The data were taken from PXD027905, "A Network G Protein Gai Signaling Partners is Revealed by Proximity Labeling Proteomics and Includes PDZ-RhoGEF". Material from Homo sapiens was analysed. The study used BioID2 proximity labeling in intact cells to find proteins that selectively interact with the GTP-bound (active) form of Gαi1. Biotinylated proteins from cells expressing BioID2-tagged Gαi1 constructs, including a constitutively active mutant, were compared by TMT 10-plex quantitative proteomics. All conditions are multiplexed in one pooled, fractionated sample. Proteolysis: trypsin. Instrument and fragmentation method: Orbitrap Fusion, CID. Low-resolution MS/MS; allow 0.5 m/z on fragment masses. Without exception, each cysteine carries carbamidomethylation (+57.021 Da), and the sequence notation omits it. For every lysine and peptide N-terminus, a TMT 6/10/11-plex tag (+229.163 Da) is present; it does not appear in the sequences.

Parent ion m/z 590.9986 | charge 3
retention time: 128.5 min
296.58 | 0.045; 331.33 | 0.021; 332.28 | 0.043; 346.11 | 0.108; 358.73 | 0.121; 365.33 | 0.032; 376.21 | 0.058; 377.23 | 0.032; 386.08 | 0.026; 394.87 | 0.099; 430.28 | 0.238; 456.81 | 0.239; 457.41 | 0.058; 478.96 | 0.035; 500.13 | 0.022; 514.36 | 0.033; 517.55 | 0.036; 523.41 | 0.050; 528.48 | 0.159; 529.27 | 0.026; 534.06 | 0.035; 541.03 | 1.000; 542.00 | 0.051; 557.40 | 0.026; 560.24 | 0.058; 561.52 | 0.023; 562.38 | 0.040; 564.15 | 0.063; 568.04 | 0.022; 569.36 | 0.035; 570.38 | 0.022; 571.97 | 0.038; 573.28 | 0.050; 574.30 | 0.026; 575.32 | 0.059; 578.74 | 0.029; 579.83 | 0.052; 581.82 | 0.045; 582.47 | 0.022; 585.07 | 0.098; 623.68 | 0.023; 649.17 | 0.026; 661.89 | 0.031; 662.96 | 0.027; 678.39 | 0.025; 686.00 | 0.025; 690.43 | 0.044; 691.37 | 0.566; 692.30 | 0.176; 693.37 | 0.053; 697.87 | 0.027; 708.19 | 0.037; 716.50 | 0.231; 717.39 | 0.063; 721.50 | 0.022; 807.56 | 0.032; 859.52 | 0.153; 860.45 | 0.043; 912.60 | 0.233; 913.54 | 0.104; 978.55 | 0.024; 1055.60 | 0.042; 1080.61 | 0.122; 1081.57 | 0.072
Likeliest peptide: M[Oxidation]SQVPAPVPLMSLR [90%]
Mods: oxidation on M1
Monoisotopic mass: 1769.9735 Da
Error: +0.3 ppm
Bonds covered: 4 of 13
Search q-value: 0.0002
From protein: Serine/arginine repetitive matrix protein 2 (SRRM2, Q9UQ35)
Position in protein: 2208-2221
Organism: Homo sapiens
Order taken from the database: M1-V4, P7-V8, P9-R14
Fragment assignments:
296.58 | 0.045 (unassigned); 331.33 | 0.021 (unassigned); 332.28 | 0.043 (unassigned); 346.11 | 0.108 (unassigned); 358.73 | 0.121 (y6^2); 365.33 | 0.032 (unassigned); 376.21 | 0.058 (unassigned); 377.23 | 0.032 (unassigned); 386.08 | 0.026 (unassigned); 394.87 | 0.099 (b5^2); 430.28 | 0.238 (b6^2); 456.81 | 0.239 (y8^2); 457.41 | 0.058 (unassigned); 478.96 | 0.035 (unassigned); 500.13 | 0.022 (unassigned); 514.36 | 0.033 (unassigned); 517.55 | 0.036 (unassigned); 523.41 | 0.050 (unassigned); 528.48 | 0.159 (b8^2); 529.27 | 0.026 (unassigned); 534.06 | 0.035 (unassigned); 541.03 | 1.000 (y10^2); 542.00 | 0.051 (unassigned); 557.40 | 0.026 (unassigned); 560.24 | 0.058 (unassigned); 561.52 | 0.023 (unassigned); 562.38 | 0.040 (unassigned); 564.15 | 0.063 (unassigned); 568.04 | 0.022 (unassigned); 569.36 | 0.035 (unassigned); 570.38 | 0.022 (unassigned); 571.97 | 0.038 (unassigned); 573.28 | 0.050 (unassigned); 574.30 | 0.026 (unassigned); 575.32 | 0.059 (b3-17); 578.74 | 0.029 (unassigned); 579.83 | 0.052 (unassigned); 581.82 | 0.045 (unassigned); 582.47 | 0.022 (unassigned); 585.07 | 0.098 (precursor-18^3); 623.68 | 0.023 (unassigned); 649.17 | 0.026 (unassigned); 661.89 | 0.031 (unassigned); 662.96 | 0.027 (unassigned); 678.39 | 0.025 (unassigned); 686.00 | 0.025 (unassigned); 690.43 | 0.044 (unassigned); 691.37 | 0.566 (b4); 692.30 | 0.176 (b4 iso1); 693.37 | 0.053 (unassigned); 697.87 | 0.027 (unassigned); 708.19 | 0.037 (unassigned); 716.50 | 0.231 (y6); 717.39 | 0.063 (y6 iso1); 721.50 | 0.022 (unassigned); 807.56 | 0.032 (unassigned); 859.52 | 0.153 (b6); 860.45 | 0.043 (b6 iso1); 912.60 | 0.233 (y8); 913.54 | 0.104 (y8 iso1); 978.55 | 0.024 (unassigned); 1055.60 | 0.042 (b8); 1080.61 | 0.122 (y10); 1081.57 | 0.072 (y10 iso1)